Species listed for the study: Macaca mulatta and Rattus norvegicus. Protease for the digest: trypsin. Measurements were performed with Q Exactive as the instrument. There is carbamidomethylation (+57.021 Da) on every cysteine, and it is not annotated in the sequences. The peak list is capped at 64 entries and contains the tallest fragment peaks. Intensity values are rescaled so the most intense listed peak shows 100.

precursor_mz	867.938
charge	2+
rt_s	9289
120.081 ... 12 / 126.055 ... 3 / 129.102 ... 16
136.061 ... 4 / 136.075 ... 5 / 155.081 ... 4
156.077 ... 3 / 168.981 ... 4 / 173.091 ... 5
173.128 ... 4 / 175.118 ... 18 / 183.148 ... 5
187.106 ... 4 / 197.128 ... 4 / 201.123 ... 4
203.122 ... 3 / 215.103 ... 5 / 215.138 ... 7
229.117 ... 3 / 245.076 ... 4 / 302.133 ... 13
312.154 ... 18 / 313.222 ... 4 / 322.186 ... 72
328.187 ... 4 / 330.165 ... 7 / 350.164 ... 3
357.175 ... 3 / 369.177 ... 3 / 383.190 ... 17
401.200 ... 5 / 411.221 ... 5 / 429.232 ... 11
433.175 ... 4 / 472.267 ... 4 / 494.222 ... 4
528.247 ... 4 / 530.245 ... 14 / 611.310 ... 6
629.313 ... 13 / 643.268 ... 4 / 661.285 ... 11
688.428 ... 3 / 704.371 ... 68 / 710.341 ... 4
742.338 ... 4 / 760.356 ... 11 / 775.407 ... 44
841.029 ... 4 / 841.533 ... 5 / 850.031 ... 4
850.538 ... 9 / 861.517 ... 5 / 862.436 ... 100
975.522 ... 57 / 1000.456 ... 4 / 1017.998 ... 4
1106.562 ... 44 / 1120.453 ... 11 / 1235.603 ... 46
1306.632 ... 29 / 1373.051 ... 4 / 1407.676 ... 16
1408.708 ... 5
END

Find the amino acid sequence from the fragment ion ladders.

A precursor at m/z 867.938 with charge 2+ means a neutral mass of 1733.861 Da.

The y ladder begins at 19.018 (water plus a proton) and is read from the C-terminus:
y1 175.118: +156.100 = R
y2 322.186: +147.068 = F
y ion 704.371: +382.185 = an unresolved gap
y ion 775.407: +71.036 = A
y ion 862.436: +87.029 = S
y ion 975.522: +113.086 = L/I
y ion 1106.562: +131.040 = M
y ion 1235.603: +129.041 = E
y ion 1306.632: +71.029 = A
y ion 1407.676: +101.044 = T
Step from the final y ion to the whole peptide (MH+): 327.19 = an unresolved gap

b series read N-terminus first; origin at a proton (1.007):
b2 215.103: +214.096 = tentatively D + V, order unknown
b3 328.187: +113.084 = L/I
b4 429.232: +101.045 = T
b6 629.313: +200.081 = tentatively A + E, order unknown
b7 760.356: +131.043 = M

Reading, N- to C-terminus: [gap 214.096]LTAEMLSA[gap 382.185]FR (unresolved stretches are given as masses). Mass does not tell L from I, so L stands for either.

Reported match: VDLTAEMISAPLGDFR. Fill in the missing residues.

214.096: VD, 214.095 by calculation
382.185: PLGD, 382.185 by calculation
Total: 1733.866 Da calculated, 1733.861 Da from the precursor.

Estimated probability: 99%
Annotation: y1 +R 175.118, y2 +F 322.186, y6 704.371, y7 +A 775.407, y8 +S 862.436, y9 +I 975.522, y10 +M 1106.562, y11 +E 1235.603, y12 +A 1306.632, y13 +T 1407.676, b2 +VD 215.103, b3 +L 328.187, b4 +T 429.232, b6 +AE 629.313, b7 +M 760.356, b4-H2O 411.221, b7-H2O 742.338, a2 187.106, int(TA-H2O) 155.081, int(TA) 173.091, int(IS-CO) 173.128, int(LT-H2O) 197.128, int(IS) 201.123, int(LT) 215.138, int(DL) 229.117, int(TAE) 302.133, int(DLT-H2O) 312.154, int(DLT) 330.165, int(PLGD) 383.190, int(DLTA) 401.200, int(TAEM) 433.175, Imm-F 120.081